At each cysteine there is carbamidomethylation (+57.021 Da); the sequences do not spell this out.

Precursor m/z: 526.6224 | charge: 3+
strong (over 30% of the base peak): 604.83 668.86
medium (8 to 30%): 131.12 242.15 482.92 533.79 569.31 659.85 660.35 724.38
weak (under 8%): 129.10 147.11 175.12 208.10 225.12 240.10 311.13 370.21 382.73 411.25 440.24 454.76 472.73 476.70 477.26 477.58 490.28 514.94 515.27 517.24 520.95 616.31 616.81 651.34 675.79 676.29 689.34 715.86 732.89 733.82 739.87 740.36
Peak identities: 175.12 -> y1+ | 225.12 -> b2-NH3+ | 242.15 -> b2+ | 370.21 -> b3+ | 382.73 -> y7++ | 454.76 -> y9++ | 490.28 -> y10++ | 520.95 -> parent-NH3+++ | 533.79 -> y11++ | 569.31 -> y12++ | 604.83 -> y13++ | 659.85 -> y14-H2O++ | 660.35 -> y14-NH3++ | 668.86 -> y14++ | 724.38 -> y15-NH3++ | 732.89 -> y15++ | 740.36 -> b8-NH3+
Best candidate: LQQAASASGPPAPARR (almost certain)
Mods: none
Precursor error: +1.3 ppm
Intensity explained: 80%
Observed mass: 1576.845 Da
Residues whose order the peaks leave open: S8-G9, P10-R15

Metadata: Experimental condition: run type: standard. Which fragmentation method? HCD. The sample consists of synthetic peptides.